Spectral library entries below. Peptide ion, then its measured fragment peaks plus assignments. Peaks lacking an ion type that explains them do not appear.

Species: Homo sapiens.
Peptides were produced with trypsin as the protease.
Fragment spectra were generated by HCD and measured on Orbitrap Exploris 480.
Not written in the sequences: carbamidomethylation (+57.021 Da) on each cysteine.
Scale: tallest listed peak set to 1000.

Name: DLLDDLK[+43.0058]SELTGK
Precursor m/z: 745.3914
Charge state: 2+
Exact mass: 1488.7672
"Ion m/z","I(rel)","label"
"129.101","185","y1-H2O"
"147.113","136","y1"
"201.123","1000","a2"
"204.134","177","y2"
"229.118","954","b2"
"305.180","283","y3"
"342.203","191","b3"
"344.147","150","internal LDD"
"634.342","565","y6"
"788.408","319","y7-NH3"
"805.433","278","y7"
"1033.549","201","y9"
"1131.550","349","y10-NH3"
"1148.587","313","y10"
"1261.649","187","y11"
Confidence in the match: 90%